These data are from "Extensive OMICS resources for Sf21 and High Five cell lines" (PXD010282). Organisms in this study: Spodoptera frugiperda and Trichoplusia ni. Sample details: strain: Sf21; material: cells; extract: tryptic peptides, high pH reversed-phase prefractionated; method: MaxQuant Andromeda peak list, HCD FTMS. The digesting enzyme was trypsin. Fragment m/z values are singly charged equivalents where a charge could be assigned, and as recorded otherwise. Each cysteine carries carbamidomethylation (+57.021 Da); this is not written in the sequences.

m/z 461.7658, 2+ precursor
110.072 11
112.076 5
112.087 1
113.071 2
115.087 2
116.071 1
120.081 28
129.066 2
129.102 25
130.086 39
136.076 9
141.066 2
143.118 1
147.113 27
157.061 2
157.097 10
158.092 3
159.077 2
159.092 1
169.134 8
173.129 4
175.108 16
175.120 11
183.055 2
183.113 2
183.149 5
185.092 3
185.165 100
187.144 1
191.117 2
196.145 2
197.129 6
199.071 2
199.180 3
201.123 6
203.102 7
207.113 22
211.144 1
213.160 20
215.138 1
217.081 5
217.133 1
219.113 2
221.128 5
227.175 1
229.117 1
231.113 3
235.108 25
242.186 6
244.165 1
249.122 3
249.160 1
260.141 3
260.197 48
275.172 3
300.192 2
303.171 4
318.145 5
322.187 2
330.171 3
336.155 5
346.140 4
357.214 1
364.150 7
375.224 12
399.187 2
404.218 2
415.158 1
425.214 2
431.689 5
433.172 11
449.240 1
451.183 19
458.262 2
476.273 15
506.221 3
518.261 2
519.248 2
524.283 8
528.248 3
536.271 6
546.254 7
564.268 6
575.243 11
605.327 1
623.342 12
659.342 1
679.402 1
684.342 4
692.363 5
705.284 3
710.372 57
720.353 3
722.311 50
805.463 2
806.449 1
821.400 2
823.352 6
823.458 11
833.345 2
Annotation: 147.113 [y1], 260.197 [y2], 375.224 [y3], 476.273 [y4], 623.342 [y5], 710.372 [y6], 823.458 [y7], 213.160 [b2], 300.192 [b3], 129.102 [y1-H2O], 130.086 [y1-NH3], 242.186 [y2-H2O], 357.214 [y3-H2O], 458.262 [y4-H2O], 605.327 [y5-H2O], 303.171 [y5-H2O++], 692.363 [y6-H2O], 185.165 [a2], 173.129 [int(LS-CO)], 183.113 [int(LS-H2O)], 199.071 [int(TD-H2O)], 201.123 [int(LS)], 207.113 [int(SF-CO)], 217.081 [int(TD)], 221.128 [int(FT-CO)], 229.117 [int(DL)], 231.113 [int(FT-H2O)], 235.108 [int(SF)], 249.122 [int(FT)], 318.145 [int(SFT-H2O)], 336.155 [int(SFT)], 346.140 [int(FTD-H2O)], 364.150 [int(FTD)], 449.240 [int(LSFT)], 451.183 [int(SFTD)], 120.081 [immonium F]
Candidate: VLSFTDLK
Conf.: 99%
PTMs: none | Elemental formula: C43H71N9O13 | Calculated monoisotopic mass: 921.5171 Da | Matched intensity: 65% | Bonds covered: 7 of 7 | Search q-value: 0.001 | Observed mass: 921.517 Da | Residues the ladder does not order: none